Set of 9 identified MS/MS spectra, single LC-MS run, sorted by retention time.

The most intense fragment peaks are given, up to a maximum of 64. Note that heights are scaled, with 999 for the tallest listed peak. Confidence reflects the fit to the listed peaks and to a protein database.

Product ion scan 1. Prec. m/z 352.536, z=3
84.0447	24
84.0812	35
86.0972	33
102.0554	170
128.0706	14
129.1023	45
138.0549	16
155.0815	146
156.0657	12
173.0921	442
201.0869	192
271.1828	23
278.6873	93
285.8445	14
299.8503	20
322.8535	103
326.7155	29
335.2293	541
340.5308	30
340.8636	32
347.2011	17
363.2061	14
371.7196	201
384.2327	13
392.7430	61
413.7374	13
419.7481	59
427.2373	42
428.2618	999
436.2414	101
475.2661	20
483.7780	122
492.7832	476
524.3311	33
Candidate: AEADKPRRL
Probability: 99%
Modifications: none
Elemental formula: C44H78N16O14
Explained intensity: 78%
Cleavages seen: 5 of 8
Interpreted peaks: y4^2+ (271.1828), y5^2+ (335.2293), y6^2+ (392.7430), y7^2+ (428.2618), y7^3+ (285.8445), y8^2+ (492.7832), b2 (201.0869), y4-NH3 (524.3311), y5-NH3^2+ (326.7155), y6-NH3^2+ (384.2327), y7-NH3^2+ (419.7481), y8-H2O^2+ (483.7780), a2 (173.0921), Imm-E-H2O (84.0447), Imm-K-NH3 (84.0812), Imm-L/I (86.0972), Imm-E (102.0554)

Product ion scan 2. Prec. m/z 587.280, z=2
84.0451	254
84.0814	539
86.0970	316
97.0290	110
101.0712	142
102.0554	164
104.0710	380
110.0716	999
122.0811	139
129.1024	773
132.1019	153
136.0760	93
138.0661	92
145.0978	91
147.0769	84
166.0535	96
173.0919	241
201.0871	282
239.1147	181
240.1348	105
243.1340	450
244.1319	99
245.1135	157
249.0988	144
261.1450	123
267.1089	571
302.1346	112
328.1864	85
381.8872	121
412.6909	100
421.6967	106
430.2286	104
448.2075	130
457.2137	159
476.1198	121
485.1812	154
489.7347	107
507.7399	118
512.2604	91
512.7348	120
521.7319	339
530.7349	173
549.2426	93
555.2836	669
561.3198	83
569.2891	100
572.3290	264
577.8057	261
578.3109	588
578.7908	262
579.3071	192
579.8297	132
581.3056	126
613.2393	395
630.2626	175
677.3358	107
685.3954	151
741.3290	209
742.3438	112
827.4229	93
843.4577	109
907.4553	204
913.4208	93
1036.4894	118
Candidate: HEM[Oxidation]AQKTAEL
Probability: 99%
Modifications: oxidation on M3
Elemental formula: C48H80N14O18S
Explained intensity: 55%
Cleavages seen: 8 of 9
Interpreted peaks: y1 (132.1019), y2 (261.1450), y5 (561.3198), y8 (907.4553), y9 (1036.4894), b2 (267.1089), b4 (485.1812), b5 (613.2393), b6 (741.3290), b7^2+ (421.6967), b8 (913.4208), b8^2+ (457.2137), b9^2+ (521.7319), y2-H2O (243.1340), y8-CH4SO (843.4577), b2-H2O (249.0988), b5-CH4SO (549.2426), b6-CH4SO (677.3358), b7-H2O^2+ (412.6909), b8-H2O^2+ (448.2075), b9-H2O^2+ (512.7348), a2 (239.1147), precursor-CH4SO^2+ (555.2836), internal TAE (302.1346), internal KTAE (430.2286), Imm-E-H2O (84.0451), Imm-K-NH3 (84.0814), Imm-L/I (86.0970), Imm-Q (101.0712), Imm-E (102.0554), Imm-H (110.0716)

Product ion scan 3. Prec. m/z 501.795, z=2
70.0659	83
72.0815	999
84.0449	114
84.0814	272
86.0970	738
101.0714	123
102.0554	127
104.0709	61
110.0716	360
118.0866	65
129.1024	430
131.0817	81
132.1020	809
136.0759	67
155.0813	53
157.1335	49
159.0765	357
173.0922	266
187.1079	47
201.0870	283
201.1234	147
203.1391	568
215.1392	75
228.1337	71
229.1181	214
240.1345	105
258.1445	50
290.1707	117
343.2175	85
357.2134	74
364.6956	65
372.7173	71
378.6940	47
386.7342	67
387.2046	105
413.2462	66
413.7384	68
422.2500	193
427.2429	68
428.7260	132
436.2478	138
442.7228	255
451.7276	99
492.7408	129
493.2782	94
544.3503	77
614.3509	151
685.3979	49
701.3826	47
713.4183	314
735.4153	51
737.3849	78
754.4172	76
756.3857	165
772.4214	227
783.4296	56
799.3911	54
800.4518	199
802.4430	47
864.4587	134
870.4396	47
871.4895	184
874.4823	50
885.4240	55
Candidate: KEKEVVSAL
Probability: 99%
Modifications: none
Elemental formula: C44H79N11O15
Explained intensity: 58%
Cleavages seen: 6 of 8
Interpreted peaks: y1 (132.1020), y2 (203.1391), y3 (290.1707), y8 (874.4823), b2 (258.1445), b5 (614.3509), b6 (713.4183), b6^2+ (357.2134), b7 (800.4518), b8 (871.4895), b8^2+ (436.2478), b2-H2O (240.1345), b7-NH3 (783.4296), b8-H2O^2+ (427.2429), precursor-NH3^2+ (493.2782), internal SA-CO (131.0817), internal SA (159.0765), internal VS (187.1079), internal EV-CO (201.1234), internal EV (229.1181), Imm-V (72.0815), Imm-E-H2O (84.0449), Imm-K-NH3 (84.0814), Imm-L/I (86.0970), Imm-E (102.0554)

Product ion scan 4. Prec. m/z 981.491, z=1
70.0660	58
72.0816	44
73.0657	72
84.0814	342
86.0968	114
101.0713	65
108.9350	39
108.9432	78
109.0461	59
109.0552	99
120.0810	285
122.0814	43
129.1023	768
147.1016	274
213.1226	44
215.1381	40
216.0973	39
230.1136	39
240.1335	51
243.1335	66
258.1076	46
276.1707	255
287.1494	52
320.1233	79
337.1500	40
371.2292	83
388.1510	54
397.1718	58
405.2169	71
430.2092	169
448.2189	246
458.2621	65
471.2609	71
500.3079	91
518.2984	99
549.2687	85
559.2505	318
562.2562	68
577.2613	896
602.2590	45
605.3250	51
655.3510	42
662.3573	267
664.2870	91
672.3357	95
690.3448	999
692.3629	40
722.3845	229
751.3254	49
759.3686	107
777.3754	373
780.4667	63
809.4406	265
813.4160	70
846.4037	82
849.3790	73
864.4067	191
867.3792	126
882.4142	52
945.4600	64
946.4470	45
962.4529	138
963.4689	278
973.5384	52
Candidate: GDFKEISSV
Probability: 99%
Modifications: none
Elemental formula: C43H68N10O16
Explained intensity: 60%
Cleavages seen: 7 of 8
Interpreted peaks: y7 (809.4406), b3 (320.1233), b4 (448.2189), b5 (577.2613), b6 (690.3448), b7 (777.3754), b8 (864.4067), b4-H2O (430.2092), b5-H2O (559.2505), b6-H2O (672.3357), b7-H2O (759.3686), b8-H2O (846.4037), a5 (549.2687), precursor-H2O (963.4689), internal EI-CO (215.1381), internal EI (243.1335), internal FK (276.1707), internal KEI (371.2292), internal KEIS (458.2621), internal FKEI (518.2984), Imm-V (72.0816), Imm-K-NH3 (84.0814), Imm-L/I (86.0968), Imm-F (120.0810)

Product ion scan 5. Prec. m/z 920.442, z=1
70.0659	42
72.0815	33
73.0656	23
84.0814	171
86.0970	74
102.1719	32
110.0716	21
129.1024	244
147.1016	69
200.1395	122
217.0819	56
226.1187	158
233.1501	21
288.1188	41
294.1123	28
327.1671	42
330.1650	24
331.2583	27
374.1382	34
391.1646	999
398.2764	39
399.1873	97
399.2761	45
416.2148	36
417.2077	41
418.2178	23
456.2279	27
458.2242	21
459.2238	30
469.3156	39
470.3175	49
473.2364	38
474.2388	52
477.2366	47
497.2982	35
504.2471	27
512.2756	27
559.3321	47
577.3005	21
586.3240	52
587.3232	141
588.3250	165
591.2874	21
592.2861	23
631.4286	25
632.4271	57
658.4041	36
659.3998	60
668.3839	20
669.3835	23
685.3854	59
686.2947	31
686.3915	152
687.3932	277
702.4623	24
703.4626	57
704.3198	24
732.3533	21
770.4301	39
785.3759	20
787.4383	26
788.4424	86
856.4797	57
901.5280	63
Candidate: TDLSIPQM[Oxidation]
Probability: 99%
Modifications: oxidation on M8
Elemental formula: C38H65N9O15S
Explained intensity: 32%
Cleavages seen: 5 of 7
Interpreted peaks: y2 (294.1123), y3 (391.1646), y4 (504.2471), y5 (591.2874), b2 (217.0819), b3 (330.1650), y3-CH4SO (327.1671), b4-H2O (399.1873), b5-H2O (512.2756), Imm-P (70.0659), Imm-L/I (86.0970)

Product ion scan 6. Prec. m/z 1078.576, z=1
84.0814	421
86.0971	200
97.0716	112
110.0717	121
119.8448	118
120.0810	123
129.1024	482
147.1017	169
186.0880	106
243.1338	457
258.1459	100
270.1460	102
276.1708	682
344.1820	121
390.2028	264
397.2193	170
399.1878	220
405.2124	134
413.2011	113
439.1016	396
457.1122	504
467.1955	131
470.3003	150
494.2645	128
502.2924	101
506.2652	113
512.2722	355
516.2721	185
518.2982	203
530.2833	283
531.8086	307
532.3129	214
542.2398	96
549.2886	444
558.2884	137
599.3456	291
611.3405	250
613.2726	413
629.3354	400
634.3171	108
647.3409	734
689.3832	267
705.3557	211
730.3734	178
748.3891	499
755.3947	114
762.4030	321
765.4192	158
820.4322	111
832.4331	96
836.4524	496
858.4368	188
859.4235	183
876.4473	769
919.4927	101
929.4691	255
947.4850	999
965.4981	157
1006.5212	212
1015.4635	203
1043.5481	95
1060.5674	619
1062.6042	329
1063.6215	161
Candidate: IEFKETQAL
Probability: 99%
Modifications: none
Elemental formula: C49H79N11O16
Explained intensity: 51%
Cleavages seen: 8 of 8
Interpreted peaks: y6 (689.3832), y7 (836.4524), y8 (965.4981), b2 (243.1338), b3 (390.2028), b4 (518.2982), b5 (647.3409), b6 (748.3891), b7 (876.4473), b8 (947.4850), b5-H2O (629.3354), b6-H2O (730.3734), b7-H2O (858.4368), b7-NH3 (859.4235), b8-H2O (929.4691), a8 (919.4927), precursor-H2O (1060.5674), internal KE (258.1459), internal FK (276.1708), internal EFK (405.2124), internal FKET (506.2652), Imm-K-NH3 (84.0814), Imm-L/I (86.0971), Imm-F (120.0810)

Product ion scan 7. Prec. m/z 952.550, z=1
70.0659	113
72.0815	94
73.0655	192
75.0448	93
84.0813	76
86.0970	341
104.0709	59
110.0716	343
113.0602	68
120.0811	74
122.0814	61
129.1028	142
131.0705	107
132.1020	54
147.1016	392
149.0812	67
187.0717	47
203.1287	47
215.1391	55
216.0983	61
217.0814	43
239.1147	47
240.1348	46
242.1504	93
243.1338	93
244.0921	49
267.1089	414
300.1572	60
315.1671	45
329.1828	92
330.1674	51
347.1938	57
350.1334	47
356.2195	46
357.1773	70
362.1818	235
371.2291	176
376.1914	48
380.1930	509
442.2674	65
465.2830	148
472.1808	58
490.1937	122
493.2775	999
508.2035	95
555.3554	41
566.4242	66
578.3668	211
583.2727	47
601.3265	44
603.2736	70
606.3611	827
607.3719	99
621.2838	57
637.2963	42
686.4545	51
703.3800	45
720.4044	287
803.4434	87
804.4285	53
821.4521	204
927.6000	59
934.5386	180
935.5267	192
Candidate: HELLINTL
Probability: 99%
Modifications: none
Elemental formula: C43H73N11O13
Explained intensity: 62%
Cleavages seen: 6 of 7
Interpreted peaks: y1 (132.1020), y3 (347.1938), b2 (267.1089), b3 (380.1930), b4 (493.2775), b5 (606.3611), b6 (720.4044), b7 (821.4521), y2-H2O (215.1391), y3-H2O (329.1828), y4-H2O (442.2674), y5-H2O (555.3554), b6-NH3 (703.3800), b7-H2O (803.4434), b7-NH3 (804.4285), a2 (239.1147), a4 (465.2830), a5 (578.3668), precursor-H2O (934.5386), precursor-NH3 (935.5267), internal NT (216.0983), internal EL (243.1338), internal ELL (356.2195), Imm-L/I (86.0970), Imm-H (110.0716)

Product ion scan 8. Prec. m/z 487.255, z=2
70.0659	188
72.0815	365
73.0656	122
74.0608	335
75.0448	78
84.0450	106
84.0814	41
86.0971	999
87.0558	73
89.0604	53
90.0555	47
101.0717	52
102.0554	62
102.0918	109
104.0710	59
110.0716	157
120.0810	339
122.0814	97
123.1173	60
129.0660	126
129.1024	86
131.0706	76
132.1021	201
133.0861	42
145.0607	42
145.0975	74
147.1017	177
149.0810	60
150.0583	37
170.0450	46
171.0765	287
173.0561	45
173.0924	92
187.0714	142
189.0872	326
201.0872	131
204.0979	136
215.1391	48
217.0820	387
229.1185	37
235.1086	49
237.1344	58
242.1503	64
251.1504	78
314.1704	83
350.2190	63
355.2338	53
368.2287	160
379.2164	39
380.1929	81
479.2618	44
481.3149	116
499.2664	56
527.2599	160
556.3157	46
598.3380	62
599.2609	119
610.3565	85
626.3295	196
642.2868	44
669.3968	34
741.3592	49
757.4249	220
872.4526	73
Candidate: TDFELHVL
Probability: 99%
Modifications: none
Elemental formula: C45H68N10O14
Explained intensity: 56%
Cleavages seen: 6 of 7
Interpreted peaks: y1 (132.1021), y3 (368.2287), y4 (481.3149), y5 (610.3565), y6 (757.4249), y6^2+ (379.2164), y7 (872.4526), b2 (217.0820), y3-H2O (350.2190), a1 (74.0608), a2 (189.0872), internal HV (237.1344), internal LH (251.1504), internal ELH (380.1929), internal ELHV (479.2618), internal FELH (527.2599), Imm-V (72.0815), Imm-E-H2O (84.0450), Imm-L/I (86.0971), Imm-E (102.0554), Imm-H (110.0716), Imm-F (120.0810)

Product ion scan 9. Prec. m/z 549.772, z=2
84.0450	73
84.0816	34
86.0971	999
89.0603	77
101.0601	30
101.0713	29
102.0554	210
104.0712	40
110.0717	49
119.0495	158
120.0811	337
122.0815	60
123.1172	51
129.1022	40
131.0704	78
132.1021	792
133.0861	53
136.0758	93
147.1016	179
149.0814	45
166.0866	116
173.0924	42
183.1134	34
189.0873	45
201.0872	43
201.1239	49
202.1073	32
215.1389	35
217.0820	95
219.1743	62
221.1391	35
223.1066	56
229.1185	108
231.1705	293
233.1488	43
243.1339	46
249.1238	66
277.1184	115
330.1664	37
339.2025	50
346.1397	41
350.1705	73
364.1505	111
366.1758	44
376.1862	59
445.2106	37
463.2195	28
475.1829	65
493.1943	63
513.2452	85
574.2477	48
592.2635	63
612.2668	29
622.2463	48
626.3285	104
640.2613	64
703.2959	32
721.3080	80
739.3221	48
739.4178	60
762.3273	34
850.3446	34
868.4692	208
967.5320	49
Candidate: FESEFVEVL
Probability: 99%
Modifications: none
Elemental formula: C52H75N9O17
Explained intensity: 58%
Cleavages seen: 6 of 8
Interpreted peaks: y1 (132.1021), y2 (231.1705), b2 (277.1184), b3 (364.1505), b4 (493.1943), b5 (640.2613), b3-H2O (346.1397), b4-H2O (475.1829), b5-H2O (622.2463), a2 (249.1238), a5 (612.2668), internal ES-CO (189.0873), internal VE-CO (201.1239), internal ES (217.0820), internal VE (229.1185), internal EFV (376.1862), internal SEFV (463.2195), Imm-E-H2O (84.0450), Imm-L/I (86.0971), Imm-E (102.0554), Imm-F (120.0811)

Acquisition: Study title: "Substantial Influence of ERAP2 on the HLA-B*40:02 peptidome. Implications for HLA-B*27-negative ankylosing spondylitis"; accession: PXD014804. The sample under study is from Homo sapiens. Recorded for this sample: strain: HMy2.C1R transfected with HLA-B*40:02; material: B lymphoblastoid cells; extract: HLA class I-bound peptides (W6/32 immunoaffinity, acid elution). Protease: none. Recorded with HCD fragmentation (instrument: Q Exactive).